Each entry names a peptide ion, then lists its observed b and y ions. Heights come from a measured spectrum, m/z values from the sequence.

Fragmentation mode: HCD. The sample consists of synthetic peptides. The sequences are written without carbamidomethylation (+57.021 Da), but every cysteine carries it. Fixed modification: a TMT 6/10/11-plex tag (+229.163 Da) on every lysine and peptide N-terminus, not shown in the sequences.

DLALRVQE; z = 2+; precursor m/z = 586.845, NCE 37
148.060 / 50 y1
276.119 / 120 y2
345.197 / 649 b1
375.187 / 60 y3
399.755 / 729 b5 2+
449.290 / 130 b6 2+
458.281 / 360 b2
513.319 / 490 b7 2+
529.318 / 999 b3
531.289 / 90 y4
642.402 / 330 b4
644.373 / 130 y5
715.410 / 200 y6
828.494 / 729 y7

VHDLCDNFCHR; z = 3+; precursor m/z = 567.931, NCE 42
175.119 / 539 y1
233.652 / 779 b2 2+
291.166 / 999 b3 2+
310.142 / 20 y4 2+
312.178 / 180 y2
329.239 / 559 b1
347.708 / 90 b4 2+
466.298 / 300 b2
472.209 / 220 y3
485.237 / 60 b6 2+
581.324 / 889 b3
619.277 / 130 y4
694.409 / 100 b4
733.320 / 210 y5
848.347 / 130 y6
1008.377 / 110 y7

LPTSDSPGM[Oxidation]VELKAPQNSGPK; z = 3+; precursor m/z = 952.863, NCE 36
343.254 / 999 b1
376.276 / 77 y1
440.307 / 26 b2
473.328 / 205 y2
478.772 / 51 y7 2+
530.350 / 205 y3
541.355 / 51 b3
617.382 / 166 y4
628.387 / 38 b4
692.919 / 102 y9 2+
731.425 / 141 y5
743.414 / 435 b5
749.461 / 141 y10 2+
813.983 / 90 y11 2+
830.446 / 166 b6
859.484 / 38 y6
863.517 / 64 y12 2+
915.508 / 115 b13 2+
937.034 / 13 y13 2+
951.026 / 102 b14 2+
956.536 / 807 y7
965.545 / 13 y14 2+
984.520 / 51 b8
1014.072 / 51 y15 2+
1027.573 / 346 y8
1057.588 / 90 y16 2+
1120.604 / 13 b17 2+
1131.555 / 26 b9
1158.617 / 26 y18 2+
1209.141 / 13 y19 2+
1257.667 / 128 y20 2+
1359.666 / 26 b11
1384.831 / 77 y9
1497.915 / 38 y10
1626.958 / 26 y11

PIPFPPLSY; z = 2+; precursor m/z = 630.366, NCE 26
182.081 / 90 y1
269.113 / 190 y2
440.307 / 130 b2
479.250 / 40 y4
576.303 / 330 y5
684.428 / 999 b4
781.481 / 60 b5
820.424 / 30 y7
991.618 / 290 b7
1078.650 / 50 b8

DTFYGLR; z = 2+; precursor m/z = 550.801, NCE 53
175.119 / 999 y1
288.203 / 60 y2
345.197 / 709 b1
446.245 / 679 b2
508.288 / 50 y4
593.313 / 300 b3
655.356 / 20 y5
756.404 / 100 y6
813.398 / 20 b5

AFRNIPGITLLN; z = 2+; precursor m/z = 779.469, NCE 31
133.061 / 60 y1
246.145 / 110 y2
301.207 / 20 b1
359.229 / 10 y3
460.277 / 20 y4
464.782 / 20 b6 2+
493.293 / 30 b7 2+
549.835 / 120 b8 2+
600.359 / 669 b9 2+
604.377 / 10 b3
656.901 / 999 b10 2+
713.443 / 759 b11 2+
718.420 / 40 b4
727.435 / 90 y7
831.504 / 140 b5
985.578 / 30 b7
1098.662 / 90 b8
1199.710 / 110 b9
1257.731 / 20 y11
1312.794 / 110 b10
1425.878 / 10 b11

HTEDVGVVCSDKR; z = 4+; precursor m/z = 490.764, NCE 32
175.119 / 20 y1
184.118 / 20 b1 2+
234.642 / 50 b2 2+
266.692 / 260 y2 2+
299.163 / 90 b3 2+
356.677 / 460 b4 2+
367.229 / 140 b1
367.722 / 10 y4 2+
406.211 / 30 b5 2+
434.722 / 90 b6 2+
447.737 / 110 y5 2+
468.277 / 50 b2
497.271 / 300 y6 2+
532.377 / 30 y2
546.805 / 140 y7 2+
575.316 / 999 y8 2+
597.319 / 50 b3
624.850 / 200 y9 2+
682.364 / 270 y10 2+
712.346 / 250 b4
746.885 / 50 y11 2+
811.415 / 20 b5
868.436 / 60 b6
894.466 / 10 y5
967.505 / 10 b7

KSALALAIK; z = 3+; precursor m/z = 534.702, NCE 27
245.184 / 20 y2 2+
294.218 / 80 b1 2+
337.244 / 30 y4 2+
337.734 / 70 b2 2+
372.763 / 30 y5 2+
373.252 / 240 b3 2+
376.276 / 310 y1
429.305 / 70 y6 2+
429.794 / 589 b4 2+
465.313 / 999 b5 2+
489.360 / 380 y2
521.855 / 679 b6 2+
557.373 / 689 b7 2+
560.397 / 390 y3
613.915 / 150 b8 2+
673.481 / 130 y4
744.518 / 100 y5
857.602 / 40 y6
858.581 / 30 b4
928.639 / 10 y7
929.618 / 20 b5
1015.671 / 10 y8
1042.703 / 10 b6
1113.740 / 10 b7